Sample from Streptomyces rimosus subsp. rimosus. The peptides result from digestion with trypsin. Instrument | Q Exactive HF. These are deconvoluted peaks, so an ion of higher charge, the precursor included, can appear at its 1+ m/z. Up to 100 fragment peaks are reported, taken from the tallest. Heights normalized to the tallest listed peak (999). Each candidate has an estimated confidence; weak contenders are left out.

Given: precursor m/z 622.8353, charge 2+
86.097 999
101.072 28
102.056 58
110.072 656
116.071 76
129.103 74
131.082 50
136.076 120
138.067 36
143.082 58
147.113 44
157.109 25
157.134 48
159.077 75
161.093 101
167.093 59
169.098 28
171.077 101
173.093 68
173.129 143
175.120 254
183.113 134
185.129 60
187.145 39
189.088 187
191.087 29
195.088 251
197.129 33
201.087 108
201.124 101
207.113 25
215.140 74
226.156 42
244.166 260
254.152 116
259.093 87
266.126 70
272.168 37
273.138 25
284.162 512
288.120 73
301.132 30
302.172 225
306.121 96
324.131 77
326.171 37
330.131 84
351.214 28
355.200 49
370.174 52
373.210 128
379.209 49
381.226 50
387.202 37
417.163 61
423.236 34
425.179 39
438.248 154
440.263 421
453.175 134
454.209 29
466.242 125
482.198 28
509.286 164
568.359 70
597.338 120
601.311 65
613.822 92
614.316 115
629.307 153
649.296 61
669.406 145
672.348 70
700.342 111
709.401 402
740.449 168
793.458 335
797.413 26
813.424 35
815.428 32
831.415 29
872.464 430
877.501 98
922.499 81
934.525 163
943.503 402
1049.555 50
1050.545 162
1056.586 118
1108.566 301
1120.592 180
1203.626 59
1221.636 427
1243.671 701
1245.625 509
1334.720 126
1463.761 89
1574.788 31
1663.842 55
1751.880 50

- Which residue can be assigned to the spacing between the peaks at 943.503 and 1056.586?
  It works out to 113.083, which fits leucine or isoleucine (L/I) (residue mass 113.084).

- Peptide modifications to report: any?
  Modifications to report: none.

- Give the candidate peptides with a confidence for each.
  STLAYSLAGHPK (99%)

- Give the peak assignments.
  y1+ at 147.113; y2+ at 244.166; y3+ at 381.226; y4+ at 438.248; y5+ at 509.286; y7+ at 709.401; y8+ at 872.464; y9+ at 943.503; y10+ at 1056.586; b2+ at 189.088; b3+ at 302.172; b4+ at 373.210; y1-H2O+ at 129.103; y2-H2O+ at 226.156; b2-H2O+ at 171.077; b3-H2O+ at 284.162; a2+ at 161.093; internal AGH at 266.126; internal LAGH at 379.209; immonium L/I at 86.097; immonium H at 110.072; immonium Y at 136.076